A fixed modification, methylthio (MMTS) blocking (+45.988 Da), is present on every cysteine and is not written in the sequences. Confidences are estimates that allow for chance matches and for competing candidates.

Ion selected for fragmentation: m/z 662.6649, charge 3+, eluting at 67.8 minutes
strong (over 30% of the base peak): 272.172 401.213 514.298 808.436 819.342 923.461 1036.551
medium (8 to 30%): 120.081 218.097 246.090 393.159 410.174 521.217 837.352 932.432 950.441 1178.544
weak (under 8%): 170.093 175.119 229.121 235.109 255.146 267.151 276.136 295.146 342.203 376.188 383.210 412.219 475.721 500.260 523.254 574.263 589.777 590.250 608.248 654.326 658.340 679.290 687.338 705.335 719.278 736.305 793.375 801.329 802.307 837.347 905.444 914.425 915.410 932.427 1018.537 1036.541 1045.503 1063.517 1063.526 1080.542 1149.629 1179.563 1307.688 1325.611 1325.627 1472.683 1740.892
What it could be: {"NMFQSAGTILDFFLEPR": "near certain"}
Modified residues: none
Calculated monoisotopic mass: 1984.9717 Da
Mass error: +0.6 ppm
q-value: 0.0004
Source protein: RNA-binding protein, putative (30M24.225, Q586R7)
Position in protein: 143-159
Protein's organism: Trypanosoma brucei
Observed mass: 1984.973 Da
Order taken from the database: N1-M2
Peaks accounted for:
120.081  Imm-F
175.119  y1
218.097  a2
229.121  int. LD
246.090  b2
255.146  y2-NH3
267.151  int. FF-CO
272.172  y2
276.136  int. FQ
295.146  int. FF
342.203  int. ILD
376.188  int. LDF
393.159  b3
401.213  y3
410.174  int. DFF
514.298  y4
521.217  b4
523.254  int. LDFF
608.248  b5
679.290  b6
719.278  b7-NH3
736.305  b7
808.436  y6
819.342  b8-H2O
837.352  b8
905.444  y7-H2O
923.461  y7
932.427  b9-H2O
950.441  b9
1018.537  y8-H2O
1036.551  y8
1045.503  b10-H2O
1063.526  b10
1149.629  y9
1178.544  b11
1179.563  b11 13C
1307.688  y11
1325.627  b12
1472.683  b13
1740.892  y15

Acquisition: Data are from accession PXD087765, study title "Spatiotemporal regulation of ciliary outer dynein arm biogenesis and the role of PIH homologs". Material from Trypanosoma brucei was analysed. Sample conditions: genotype: PIH1D1 RNAi knockdown. The sample was digested using trypsin. Instrument | TripleTOF 5600.